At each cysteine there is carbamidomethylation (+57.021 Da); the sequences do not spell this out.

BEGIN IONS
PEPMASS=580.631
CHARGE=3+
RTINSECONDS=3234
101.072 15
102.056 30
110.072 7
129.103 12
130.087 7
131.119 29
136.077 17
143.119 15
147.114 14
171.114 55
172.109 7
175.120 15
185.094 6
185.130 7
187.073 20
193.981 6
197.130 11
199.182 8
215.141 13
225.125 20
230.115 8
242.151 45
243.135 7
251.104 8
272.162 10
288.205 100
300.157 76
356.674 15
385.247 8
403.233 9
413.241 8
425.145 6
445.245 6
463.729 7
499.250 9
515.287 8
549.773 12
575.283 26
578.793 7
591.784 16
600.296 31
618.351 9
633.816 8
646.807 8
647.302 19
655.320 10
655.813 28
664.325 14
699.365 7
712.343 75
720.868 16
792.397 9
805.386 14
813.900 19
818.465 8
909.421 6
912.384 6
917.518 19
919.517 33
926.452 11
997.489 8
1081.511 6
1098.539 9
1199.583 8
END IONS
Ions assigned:
101.072,imm Q
102.056,imm E
110.072,imm H
143.119,a(2)
171.114,b(2)
175.120,y(1)
187.073,int. GE
215.141,int. EL-CO
225.125,int. EL-H2O
230.115,int. QT
242.151,int. LQ
243.135,int. EL
272.162,a(3)
288.205,y(2)
300.157,b(3)
356.674,y(6)++
385.247,a(4)
403.233,y(3)
413.241,b(4)
425.145,int. HGDD
463.729,y(8)++
499.250,y(9)++
549.773,y(10)++
575.283,y(5)
591.784,y(11)-NH3++
600.296,y(11)++
655.320,y(12)-H2O++
655.813,y(12)-NH3++
664.325,y(12)++
712.343,y(6)
720.868,y(13)++
805.386,y(15)-NH3++
813.900,y(15)++
909.421,y(8)-NH3
926.452,y(8)
997.489,y(9)
1081.511,y(10)-NH3
1098.539,y(10)
1199.583,y(11)
Possible identities: {"LGELQTTAGR[+0.9840]HGDDLR": 0.99}
PTMs: citrullination on R10 | Formula: C71H118N24O27 | Calculated mass: 1738.8598 Da | Stretches of unproven order: G9-R10, G12-D13

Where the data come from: Taxon: Homo sapiens. Sample details: material: saliva; clinical group: healthy; fraction: 8. Enzyme: trypsin. The spectra were recorded with HCD fragmentation.